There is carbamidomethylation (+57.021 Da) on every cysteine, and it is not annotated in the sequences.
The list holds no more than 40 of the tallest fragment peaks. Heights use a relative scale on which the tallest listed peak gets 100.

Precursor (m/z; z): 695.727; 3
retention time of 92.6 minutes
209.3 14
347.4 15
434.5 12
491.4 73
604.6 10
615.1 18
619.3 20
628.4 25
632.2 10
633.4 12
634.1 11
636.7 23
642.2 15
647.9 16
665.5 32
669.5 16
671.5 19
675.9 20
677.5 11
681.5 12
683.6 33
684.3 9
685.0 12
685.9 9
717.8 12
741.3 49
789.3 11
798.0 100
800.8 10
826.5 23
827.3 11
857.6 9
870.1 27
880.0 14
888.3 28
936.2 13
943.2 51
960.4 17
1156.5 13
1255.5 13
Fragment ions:
mz,ion
347.4,y3
434.5,y4
491.4,y5
604.6,y6
636.7,y12²⁺
943.2,y19²⁺
1156.5,b12
1255.5,b13
628.4,b13²⁺
685.0,b14²⁺
741.3,b15²⁺
798.0,b16²⁺
826.5,b17²⁺
870.1,b18²⁺
619.3,b13-H2O²⁺
675.9,b14-H2O²⁺
Hits:
1) TVAEAAEAAGREVLLLGSSLK, probability 0.99
Modifications: none; Molecular formula: C90H157N25O31; Bonds covered: 9 of 20; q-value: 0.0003; Measured neutral mass: 2084.159 Da; Residues the ladder does not order: T1-V2, A3-A9, G10-E12, S19-K21

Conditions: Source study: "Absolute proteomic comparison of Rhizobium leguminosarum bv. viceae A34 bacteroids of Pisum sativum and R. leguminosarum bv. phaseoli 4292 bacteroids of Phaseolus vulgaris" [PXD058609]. Bacteroid proteomes of near isogenic Rhizobium leguminosarum strains were compared between pea nodules (bv. viciae A34) and common bean nodules (bv. phaseoli 4292). Absolute protein abundance was measured with a Hi3 spike-in standard, using three biological replicates each run three times. The sample: material: root nodule bacteroids. Cleavage enzyme: trypsin. Mass spectrometer: LTQ Orbitrap. Fragmentation method: CID. Low-resolution MS/MS; allow 0.5 m/z on fragment masses.